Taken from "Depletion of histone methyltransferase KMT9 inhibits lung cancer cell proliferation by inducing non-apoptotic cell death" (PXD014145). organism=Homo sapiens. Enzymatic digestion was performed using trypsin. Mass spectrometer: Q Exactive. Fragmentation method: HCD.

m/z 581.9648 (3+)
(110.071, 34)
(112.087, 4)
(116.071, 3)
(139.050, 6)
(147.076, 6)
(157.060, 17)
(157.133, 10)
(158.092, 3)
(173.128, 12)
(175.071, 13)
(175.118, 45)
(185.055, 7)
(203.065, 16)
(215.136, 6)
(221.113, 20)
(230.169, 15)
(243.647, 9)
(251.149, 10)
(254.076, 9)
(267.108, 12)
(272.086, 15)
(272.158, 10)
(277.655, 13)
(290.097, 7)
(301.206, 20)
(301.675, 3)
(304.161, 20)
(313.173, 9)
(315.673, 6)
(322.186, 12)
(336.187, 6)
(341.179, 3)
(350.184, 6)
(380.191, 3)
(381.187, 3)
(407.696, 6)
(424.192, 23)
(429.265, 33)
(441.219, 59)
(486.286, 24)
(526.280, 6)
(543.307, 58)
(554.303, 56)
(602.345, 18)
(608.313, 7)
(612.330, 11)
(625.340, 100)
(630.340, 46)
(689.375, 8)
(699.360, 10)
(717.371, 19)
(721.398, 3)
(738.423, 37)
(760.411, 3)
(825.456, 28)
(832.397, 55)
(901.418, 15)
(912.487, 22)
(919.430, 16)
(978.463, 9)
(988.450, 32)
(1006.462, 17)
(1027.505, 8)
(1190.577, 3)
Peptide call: [TMT6plex]-AQGGSSDSSLALHER [very high, 99%]
PTMs: a TMT 6/10/11-plex tag on the N-terminus
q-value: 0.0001
Protein: Golgin subfamily A member 3 (GOLGA3, Q08378)
Position in protein: 1029-1043
Interpreted peaks:
625.340 → y_5
441.219 → y_3
543.307 → b_4
554.303 → y_4
832.397 → b_7
630.340 → b_5
175.118 → y_1
738.423 → y_6
110.071 → imm(H)
429.265 → b_2
988.450 → b_9-H2O
825.456 → y_7
486.286 → b_3
424.192 → y_3-NH3
912.487 → y_8
301.206 → b_1
221.113 → y_3++
304.161 → y_2
717.371 → b_6
602.345 → a_5
157.060 → internal SS-H2O
1006.462 → b_9
203.065 → internal SD
919.430 → b_8
272.086 → internal SSD-H2O
901.418 → b_8-H2O
230.169 → tag ion
277.655 → y_4++
175.071 → internal SS
322.186 → internal ALH
267.108 → internal HE
612.330 → b_5-H2O
272.158 → internal SLA
251.149 → internal LH
699.360 → b_6-H2O
313.173 → y_5++
978.463 → a_9
689.375 → a_6
1027.505 → y_9
290.097 → internal SSD
185.055 → internal SD-H2O
608.313 → y_5-NH3
147.076 → internal SS-CO
526.280 → b_4-NH3
112.087 → imm(R-NH3)
1190.577 → b_11
721.398 → y_6-NH3
158.092 → y_1-NH3
380.191 → internal LHE